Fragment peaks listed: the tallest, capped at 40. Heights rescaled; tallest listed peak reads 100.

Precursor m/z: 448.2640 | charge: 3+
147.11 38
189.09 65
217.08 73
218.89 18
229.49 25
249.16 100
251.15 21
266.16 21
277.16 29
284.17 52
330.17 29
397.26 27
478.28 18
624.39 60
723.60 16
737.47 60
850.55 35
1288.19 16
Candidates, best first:
- YISEIINILHK, 99%
Chemical formula: C63H103N15O17
Calculated mass: 1341.7656 Da
Precursor mass error: +3.4 ppm
Explained intensity: 89%
Backbone bonds with an ion: 7 of 10
Stretches of unproven order: Y1-I2, S3-E4, N7-I8
Peak assignments: 147.11 = y1, 189.09 = internal SE-CO, 217.08 = internal SE, 249.16 = a2, 251.15 = internal LH, 266.16 = y2-H2O, 277.16 = b2, 284.17 = y2, 330.17 = internal ISE, 397.26 = y3, 478.28 = internal NILH, 624.39 = y5, 737.47 = y6, 850.55 = y7

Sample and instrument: Sample conditions: organism: Plasmodium falciparum; strain: NF54; extract: streptavidin pull-down of biotinylated proteins; method: nanoLC-MS/MS Orbitrap Exploris 480 DDA positive mode. The peptides come from proteins digested with trypsin. Dissociation method: HCD.